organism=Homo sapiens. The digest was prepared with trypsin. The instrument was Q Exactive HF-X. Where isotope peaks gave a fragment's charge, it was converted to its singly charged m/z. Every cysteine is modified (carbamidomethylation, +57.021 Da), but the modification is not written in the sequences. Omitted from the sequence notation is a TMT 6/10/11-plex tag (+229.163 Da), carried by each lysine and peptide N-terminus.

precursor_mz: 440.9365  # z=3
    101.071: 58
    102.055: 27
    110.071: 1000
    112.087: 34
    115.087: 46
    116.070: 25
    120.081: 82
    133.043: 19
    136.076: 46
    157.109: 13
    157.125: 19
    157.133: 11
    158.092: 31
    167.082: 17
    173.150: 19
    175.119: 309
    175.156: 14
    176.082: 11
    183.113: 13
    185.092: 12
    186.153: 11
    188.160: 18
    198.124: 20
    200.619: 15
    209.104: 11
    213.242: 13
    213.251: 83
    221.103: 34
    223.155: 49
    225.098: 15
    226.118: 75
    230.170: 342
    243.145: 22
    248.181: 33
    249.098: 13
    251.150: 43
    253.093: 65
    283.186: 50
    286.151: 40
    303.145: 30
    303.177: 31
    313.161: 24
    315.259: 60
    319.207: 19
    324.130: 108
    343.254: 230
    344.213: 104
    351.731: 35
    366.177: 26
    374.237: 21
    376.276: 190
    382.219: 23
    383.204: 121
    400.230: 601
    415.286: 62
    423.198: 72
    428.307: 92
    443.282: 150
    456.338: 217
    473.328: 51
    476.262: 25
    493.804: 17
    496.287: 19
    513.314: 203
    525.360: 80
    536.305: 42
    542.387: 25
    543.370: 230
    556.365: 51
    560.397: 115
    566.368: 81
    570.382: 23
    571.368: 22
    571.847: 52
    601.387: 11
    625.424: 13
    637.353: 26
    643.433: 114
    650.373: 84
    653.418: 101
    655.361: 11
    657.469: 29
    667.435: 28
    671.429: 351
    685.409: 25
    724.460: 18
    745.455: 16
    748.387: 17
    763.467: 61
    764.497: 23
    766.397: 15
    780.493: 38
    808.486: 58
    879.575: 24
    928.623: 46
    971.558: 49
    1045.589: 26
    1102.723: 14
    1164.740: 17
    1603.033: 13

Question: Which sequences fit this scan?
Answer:
* LLSQHLPQR [near certain]

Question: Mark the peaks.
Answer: 110.071 (H immonium), 400.230 (y(3)), 671.429 (b(4)), 230.170 (tag ion), 175.119 (y(1)), 343.254 (b(1)), 543.370 (b(3)), 456.338 (b(2)), 513.314 (y(4)), 383.204 (y(3)-17), 643.433 (a(4)), 653.418 (b(4)-18), 650.373 (y(5)), 525.360 (b(3)-18), 226.118 (int. PQ), 315.259 (a(1)), 101.071 (Q immonium), 808.486 (b(5)), 223.155 (int. HL-28), 251.150 (int. HL), 286.151 (y(2)-17), 780.493 (a(5)), 112.087 (R-17 immonium), 158.092 (y(1)-17), 303.177 (y(2)), 476.262 (int. QHLP), 382.219 (y(3)-18), 198.124 (int. PQ-28), 496.287 (y(4)-17), 200.619 (y(3)^2+), 157.109 (y(1)-18)

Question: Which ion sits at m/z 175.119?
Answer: Peak at m/z 175.119, assigned y(1): the last residue (R), charge 1+.

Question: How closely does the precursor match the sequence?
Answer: The error is 0.0 ppm, given a calculated m/z of 440.9365.

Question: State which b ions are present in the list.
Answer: b1, b2, b3, b4 and b5.

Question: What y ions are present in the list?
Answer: y1, y2, y3, y4 and y5.